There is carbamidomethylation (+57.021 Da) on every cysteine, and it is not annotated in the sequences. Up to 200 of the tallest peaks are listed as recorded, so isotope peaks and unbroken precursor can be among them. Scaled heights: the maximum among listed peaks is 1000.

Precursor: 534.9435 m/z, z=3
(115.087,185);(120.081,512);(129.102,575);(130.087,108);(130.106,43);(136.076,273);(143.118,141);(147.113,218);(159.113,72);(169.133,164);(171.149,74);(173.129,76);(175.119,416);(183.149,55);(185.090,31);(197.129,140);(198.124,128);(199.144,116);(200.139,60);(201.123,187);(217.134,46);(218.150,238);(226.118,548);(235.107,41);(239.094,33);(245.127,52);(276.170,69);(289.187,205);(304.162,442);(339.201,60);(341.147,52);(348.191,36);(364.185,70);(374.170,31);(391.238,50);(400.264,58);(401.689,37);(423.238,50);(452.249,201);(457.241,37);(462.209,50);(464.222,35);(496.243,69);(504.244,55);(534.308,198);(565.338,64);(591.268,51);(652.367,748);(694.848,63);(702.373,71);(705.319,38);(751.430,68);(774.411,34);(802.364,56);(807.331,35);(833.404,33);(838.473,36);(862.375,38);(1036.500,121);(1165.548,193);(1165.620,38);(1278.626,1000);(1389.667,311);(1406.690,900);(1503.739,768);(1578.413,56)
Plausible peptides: {"VPQLEIVPNSAEER with a sodium ion in place of a proton (+21.982 Da); the site is not settled": "90%"}
Protein's organism: Bos taurus
Observed mass: 1601.809 Da
Marked peaks:
175.119: y1
304.162: y2
504.244: y4
591.268: y5
705.319: y6
802.364: y7
401.689: y7 2+
1165.548: y10
1278.626: y11
1406.690: y12
1503.739: y13
197.129: b2
702.373: b6
1389.667: y12-NH3
694.848: y12-H2O 2+
169.133: a2
198.124: internal-PQ-CO
226.118: internal-PQ
339.201: internal-PQL
364.185: internal-E(+21.98)IV

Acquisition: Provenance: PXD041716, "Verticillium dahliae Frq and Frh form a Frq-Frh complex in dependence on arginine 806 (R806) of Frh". This one is from Verticillium dahliae JR2. Sample conditions: strain: JR2; material: mycelium; medium: simulated xylem medium; time: 2 days; extract: GFP pull-down eluate. The sample was digested using trypsin. The instrument used was Q Exactive HF. Multiply charged fragments may be listed at their singly charged m/z, since the data were charge-deconvoluted.